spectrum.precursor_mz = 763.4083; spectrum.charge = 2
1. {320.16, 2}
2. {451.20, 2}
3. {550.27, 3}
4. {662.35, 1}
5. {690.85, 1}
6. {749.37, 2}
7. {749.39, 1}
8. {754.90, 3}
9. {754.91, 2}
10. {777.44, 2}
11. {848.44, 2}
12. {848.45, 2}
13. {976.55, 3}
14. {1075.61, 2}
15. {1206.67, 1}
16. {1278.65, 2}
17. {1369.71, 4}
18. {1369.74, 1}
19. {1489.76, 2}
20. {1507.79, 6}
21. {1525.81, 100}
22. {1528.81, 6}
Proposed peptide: GVYMVKVSNGKDTK
Estimated confidence: high
Modifications: none | Elemental formula: C66H112N18O21S | Precursor error: +3.3 ppm | Share of listed intensity explained: 86% | Bond coverage: 8 of 13 | Precursor neutral mass: 1524.802 Da | Residues the ladder does not order: G1-V2, N9-D12, T13-K14
Peak identities:
- b3, 320.16
- b4, 451.20
- b5, 550.27
- y6, 662.35
- y7, 749.37
- precursor-NH3(2+), 754.90
- b7, 777.44
- y8, 848.45
- y9, 976.55
- y10, 1075.61
- y11, 1206.67
- b12, 1278.65
- y12, 1369.71
- precursor, 1525.81

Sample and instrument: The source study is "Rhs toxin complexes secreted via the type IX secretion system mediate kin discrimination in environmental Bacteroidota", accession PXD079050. The biological material was derived from Chryseobacterium nematophagum. Conditions of this sample: material: culture supernatant (secreted proteins); genotype: wild type; time: overnight culture; extract: TCA precipitation. The proteins were cleaved with trypsin. Spectrometer: timsTOF HT.